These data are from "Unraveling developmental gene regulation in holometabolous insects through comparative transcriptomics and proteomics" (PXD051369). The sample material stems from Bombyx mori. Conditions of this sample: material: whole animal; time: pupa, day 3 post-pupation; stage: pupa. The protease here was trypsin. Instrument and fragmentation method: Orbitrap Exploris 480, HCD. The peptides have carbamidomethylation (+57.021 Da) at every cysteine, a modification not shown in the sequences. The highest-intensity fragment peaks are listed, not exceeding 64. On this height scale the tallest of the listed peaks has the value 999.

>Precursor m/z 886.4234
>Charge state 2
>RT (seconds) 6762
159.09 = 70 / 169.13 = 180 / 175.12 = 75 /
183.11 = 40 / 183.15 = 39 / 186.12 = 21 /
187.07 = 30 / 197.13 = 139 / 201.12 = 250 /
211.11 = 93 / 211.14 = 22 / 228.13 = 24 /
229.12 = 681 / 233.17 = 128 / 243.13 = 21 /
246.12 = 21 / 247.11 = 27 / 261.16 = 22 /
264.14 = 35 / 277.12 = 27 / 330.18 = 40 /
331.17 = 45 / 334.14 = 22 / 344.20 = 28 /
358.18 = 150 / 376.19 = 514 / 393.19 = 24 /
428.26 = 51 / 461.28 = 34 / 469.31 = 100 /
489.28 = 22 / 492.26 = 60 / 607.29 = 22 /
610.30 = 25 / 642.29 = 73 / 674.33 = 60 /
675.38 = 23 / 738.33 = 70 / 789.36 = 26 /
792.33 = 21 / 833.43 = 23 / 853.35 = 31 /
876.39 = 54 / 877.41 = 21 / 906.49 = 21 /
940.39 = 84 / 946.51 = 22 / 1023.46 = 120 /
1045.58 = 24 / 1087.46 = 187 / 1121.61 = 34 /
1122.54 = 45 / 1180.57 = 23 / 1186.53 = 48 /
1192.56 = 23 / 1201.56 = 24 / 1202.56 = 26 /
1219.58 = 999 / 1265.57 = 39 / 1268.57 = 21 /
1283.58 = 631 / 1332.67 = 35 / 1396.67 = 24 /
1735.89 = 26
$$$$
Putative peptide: EVFIPVFSDMDVAM[Oxidation]R - very high, 99%
Molecular formula: C79H122N18O24S2 | Error: +0.1 ppm | Matched intensity: 82% | Backbone bonds with an ion: 12 of 14 | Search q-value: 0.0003 | From protein: ATP-citrate synthase (A0A8R2R5N8) | Organism: Bombyx mori
Fragment matches:
ion	m/z
internal PV-CO	169.13
y1	175.12
internal IP-CO	183.15
internal PV	197.13
a2	201.12
b2-H2O	211.11
internal IP	211.14
b2	229.12
internal PVF	344.20
b3-H2O	358.18
b3	376.19
y3	393.19
y4-CH4SO	428.26
a4	461.28
b4	489.28
y4	492.26
y5	607.29
y11-CH4SO²⁺	610.30
y11²⁺	642.29
y6-CH4SO	674.33
y6	738.33
y7-CH4SO	789.36
y7	853.35
y8-CH4SO	876.39
y8	940.39
y9-CH4SO	1023.46
y9	1087.46
y10	1186.53
y11-CH4SO	1219.58
y11-H2O	1265.57
y11	1283.58
y12-CH4SO	1332.67
y12	1396.67